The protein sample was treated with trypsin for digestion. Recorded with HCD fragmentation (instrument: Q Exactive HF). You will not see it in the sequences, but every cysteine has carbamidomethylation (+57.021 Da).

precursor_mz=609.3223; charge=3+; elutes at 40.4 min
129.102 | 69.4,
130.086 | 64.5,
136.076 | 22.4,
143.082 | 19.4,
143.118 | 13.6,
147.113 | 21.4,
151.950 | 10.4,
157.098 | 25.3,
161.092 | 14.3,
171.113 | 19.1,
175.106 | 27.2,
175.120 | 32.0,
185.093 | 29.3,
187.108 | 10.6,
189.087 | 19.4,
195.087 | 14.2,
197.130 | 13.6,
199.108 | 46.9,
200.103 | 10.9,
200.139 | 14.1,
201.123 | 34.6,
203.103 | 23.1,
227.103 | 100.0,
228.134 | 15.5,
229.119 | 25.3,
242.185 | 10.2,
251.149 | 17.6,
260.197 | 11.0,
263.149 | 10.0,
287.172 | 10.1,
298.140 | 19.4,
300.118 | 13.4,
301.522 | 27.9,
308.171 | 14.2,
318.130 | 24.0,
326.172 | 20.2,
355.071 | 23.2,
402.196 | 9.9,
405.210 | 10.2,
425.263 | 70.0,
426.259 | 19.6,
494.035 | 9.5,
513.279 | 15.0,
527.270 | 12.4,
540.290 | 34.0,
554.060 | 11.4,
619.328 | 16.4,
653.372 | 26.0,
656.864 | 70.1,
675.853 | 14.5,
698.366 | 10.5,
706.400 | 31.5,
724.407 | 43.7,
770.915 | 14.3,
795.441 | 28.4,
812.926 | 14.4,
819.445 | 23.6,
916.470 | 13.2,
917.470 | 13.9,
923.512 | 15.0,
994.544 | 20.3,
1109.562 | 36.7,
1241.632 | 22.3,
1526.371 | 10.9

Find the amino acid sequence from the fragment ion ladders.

The precursor is at m/z 609.3223, its charge is 3+, and its neutral mass is 1824.945 Da.

y ions, from the C-terminus, starting at water plus a proton (19.018):
y1 175.120: +156.102 = R
y3 425.263: +250.143 = maybe H + L/I; order not shown
y4 540.290: +115.027 = D
y5 653.372: +113.082 = L/I
y6 724.407: +71.035 = A
y7 795.441: +71.034 = A
y8 923.512: +128.071 = Q
y9 994.544: +71.032 = A
y10 1109.562: +115.018 = D
Last y ion to whole peptide (MH+): 716.39 = a gap, not read here

Reading the b ions from the N-terminus, with a proton (1.007) as the start:
b2 203.103: +202.096 = maybe A + M, or T + T; order not shown
b3 318.130: +115.027 = D

Across the two ladders, b 318.130 to the complement of y 1109.562: 399.27 = a gap, not read here

From these steps alone: [gap 202.096]D[gap 399.27]DAQAALD[gap 250.143]R. L is written for L/I.

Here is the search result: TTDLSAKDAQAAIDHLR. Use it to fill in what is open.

TT weighs 202.095, for the gap of 202.096.
LSAK weighs 399.248, for the gap of 399.27.
HL weighs 250.143, for the gap of 250.143.
Whole peptide: calculated 1824.933 Da, measured 1824.945.

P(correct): 0.99
Fragment ions:
y1	175.120
y3	425.263
y4	540.290
y5	653.372
y6	724.407
y7	795.441
y8	923.512
y9	994.544
y10	1109.562
y11++	619.328
y13++	698.366
b2	203.103
b3	318.130
y6-H2O	706.400
b2-H2O	185.093
b3-H2O	300.118
a2	175.106
internal-SAK	287.172
internal-SAKD	402.196